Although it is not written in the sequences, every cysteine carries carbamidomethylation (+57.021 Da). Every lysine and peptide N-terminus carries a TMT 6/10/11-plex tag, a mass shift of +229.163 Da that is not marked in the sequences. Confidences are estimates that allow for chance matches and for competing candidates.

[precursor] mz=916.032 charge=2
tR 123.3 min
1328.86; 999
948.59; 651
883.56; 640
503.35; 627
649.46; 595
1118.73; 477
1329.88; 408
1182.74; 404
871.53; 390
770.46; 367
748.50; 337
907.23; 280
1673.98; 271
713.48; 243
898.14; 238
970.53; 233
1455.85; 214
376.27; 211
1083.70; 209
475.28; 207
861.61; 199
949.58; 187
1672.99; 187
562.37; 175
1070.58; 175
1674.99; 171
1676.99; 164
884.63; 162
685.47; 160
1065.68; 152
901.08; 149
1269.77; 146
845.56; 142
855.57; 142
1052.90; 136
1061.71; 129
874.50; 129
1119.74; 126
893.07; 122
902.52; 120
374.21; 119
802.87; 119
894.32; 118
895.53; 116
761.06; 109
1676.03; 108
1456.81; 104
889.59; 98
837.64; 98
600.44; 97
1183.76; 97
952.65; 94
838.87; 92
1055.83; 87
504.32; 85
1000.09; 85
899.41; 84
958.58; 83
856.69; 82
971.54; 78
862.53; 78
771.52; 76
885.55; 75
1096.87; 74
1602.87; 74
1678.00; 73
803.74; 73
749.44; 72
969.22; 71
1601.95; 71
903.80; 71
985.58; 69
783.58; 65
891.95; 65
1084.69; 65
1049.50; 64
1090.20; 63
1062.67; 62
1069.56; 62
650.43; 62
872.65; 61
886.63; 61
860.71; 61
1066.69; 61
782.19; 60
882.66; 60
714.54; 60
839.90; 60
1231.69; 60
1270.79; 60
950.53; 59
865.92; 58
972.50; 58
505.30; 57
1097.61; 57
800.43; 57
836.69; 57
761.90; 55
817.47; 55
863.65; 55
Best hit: GSEPLGISIVSGEK (prob. 0.99)
Modified residues: only the fixed ones | Chemical formula: C75[13C]8H141N17[15N]2O26 | Calculated mass: 1830.0504 Da | Matched intensity: 64% | Cleavages seen: 11 of 13 | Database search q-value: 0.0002 | Source protein: Disks large homolog 5 (DLG5, Q8TDM6) | Measured neutral mass: 1830.049 Da | Stretches of unproven order: G1-S2, G12-E13
Peaks accounted for: b2 374.21, y1 376.27, a3 475.28, b3 503.35, b3 13C 504.32, y3 562.37, b4 600.44, y4 649.46, y4 13C 650.43, a5 685.47, b5 713.48, b5 13C 714.54, y5 748.50, y5 13C 749.44, b6 770.46, b6 13C 771.52, a7 855.57, y6 861.61, y6 13C 862.53, b7 883.56, b7 13C 884.63, precursor-H2O^2 907.23, y7 948.59, y7 13C 949.58, b8-H2O 952.65, b8 970.53, b8 13C 971.54, y8 1061.71, y8 13C 1062.67, b9-H2O 1065.68, b9 1083.70, b9 13C 1084.69, y9 1118.73, y9 13C 1119.74, b10 1182.74, b10 13C 1183.76, y10 1231.69, b11 1269.77, b11 13C 1270.79, y11 1328.86, y11 13C 1329.88, b13 1455.85, b13 13C 1456.81

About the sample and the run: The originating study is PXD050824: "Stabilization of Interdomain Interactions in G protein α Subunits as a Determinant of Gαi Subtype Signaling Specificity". Sample organism: Homo sapiens. Proteolytic enzyme: trypsin. Measured on Orbitrap Fusion (CID). Fragment tolerance: 0.5 m/z.